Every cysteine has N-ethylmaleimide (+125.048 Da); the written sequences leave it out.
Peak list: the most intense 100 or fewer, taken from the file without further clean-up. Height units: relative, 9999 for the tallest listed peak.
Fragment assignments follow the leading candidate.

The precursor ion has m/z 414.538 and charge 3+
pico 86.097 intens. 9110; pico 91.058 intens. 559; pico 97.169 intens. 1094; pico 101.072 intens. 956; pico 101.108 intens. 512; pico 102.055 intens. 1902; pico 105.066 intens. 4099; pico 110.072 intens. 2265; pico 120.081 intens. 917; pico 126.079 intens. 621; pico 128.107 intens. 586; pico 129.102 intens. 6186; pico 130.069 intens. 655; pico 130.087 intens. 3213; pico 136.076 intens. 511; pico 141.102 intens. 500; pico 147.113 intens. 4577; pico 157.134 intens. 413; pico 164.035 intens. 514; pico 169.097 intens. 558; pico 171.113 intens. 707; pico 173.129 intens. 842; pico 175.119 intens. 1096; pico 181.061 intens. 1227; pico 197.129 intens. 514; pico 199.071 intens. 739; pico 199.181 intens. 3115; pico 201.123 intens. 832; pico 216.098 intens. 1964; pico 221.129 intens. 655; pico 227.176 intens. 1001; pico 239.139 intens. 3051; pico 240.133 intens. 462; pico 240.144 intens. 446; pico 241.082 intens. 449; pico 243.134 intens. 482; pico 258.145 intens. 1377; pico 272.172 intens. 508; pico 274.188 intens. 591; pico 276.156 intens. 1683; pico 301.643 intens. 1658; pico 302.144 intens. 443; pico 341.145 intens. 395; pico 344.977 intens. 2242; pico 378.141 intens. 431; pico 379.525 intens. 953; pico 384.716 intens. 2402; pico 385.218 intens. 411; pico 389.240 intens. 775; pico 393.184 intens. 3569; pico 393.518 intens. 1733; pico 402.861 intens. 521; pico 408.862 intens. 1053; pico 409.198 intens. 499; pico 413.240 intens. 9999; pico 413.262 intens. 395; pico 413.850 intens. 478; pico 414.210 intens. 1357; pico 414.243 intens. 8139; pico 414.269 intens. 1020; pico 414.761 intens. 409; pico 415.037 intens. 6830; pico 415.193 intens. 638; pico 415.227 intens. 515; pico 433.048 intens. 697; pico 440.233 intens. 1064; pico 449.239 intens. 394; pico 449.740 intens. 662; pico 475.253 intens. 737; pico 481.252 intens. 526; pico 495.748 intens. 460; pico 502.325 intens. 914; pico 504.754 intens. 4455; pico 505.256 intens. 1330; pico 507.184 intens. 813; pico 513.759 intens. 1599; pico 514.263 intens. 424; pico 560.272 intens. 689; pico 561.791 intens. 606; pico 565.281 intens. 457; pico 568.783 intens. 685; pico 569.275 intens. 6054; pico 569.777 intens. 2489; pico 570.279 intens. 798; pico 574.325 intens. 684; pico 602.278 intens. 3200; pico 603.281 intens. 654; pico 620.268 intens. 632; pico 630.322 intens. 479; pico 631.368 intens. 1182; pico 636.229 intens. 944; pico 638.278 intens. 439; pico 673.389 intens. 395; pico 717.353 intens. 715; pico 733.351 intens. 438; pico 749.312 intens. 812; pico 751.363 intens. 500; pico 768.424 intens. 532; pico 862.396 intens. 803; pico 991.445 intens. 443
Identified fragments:
mz,ion
86.097,L/I immonium
101.072,Q immonium
101.108,K immonium
102.055,E immonium
110.072,H immonium
129.102,y1-H2O
130.069,y2-NH3++
130.087,y1-NH3
147.113,y1
199.071,b2-NH3
199.181,internal-LI-CO
216.098,b2
227.176,internal-LI
243.134,internal-EL
258.145,y2-H2O
276.156,y2
384.716,y6++
385.218,y6++ M+1
389.240,y3
408.862,parent-NH3+++
409.198,parent-NH3+++ M+1
440.233,y7-H2O++
449.239,y7++
502.325,y4
504.754,y8-H2O++
505.256,y8-H2O++ M+1
513.759,y8++
514.263,y8++ M+1
568.783,y9-H2O++
569.275,y9-NH3++
569.777,y9-NH3++ M+1
570.279,y9-NH3++ M+2
631.368,y5
768.424,y6
Rank 1: SQEEHELIEK, almost certain
Molecular formula: C52H84N14O21
Theoretical neutral mass: 1240.5935 Da
Explained intensity: 45%
Bonds covered: 8 of 9
Measured neutral mass: 1240.592 Da

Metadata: This sample is of Drosophila melanogaster origin. Sample conditions: strain: S2R+; material: cells; genotype: control knockdown (lacZ dsRNA). Digestion protease: trypsin. The peptide ions were fragmented by HCD; the mass spectrometer was Q Exactive Plus.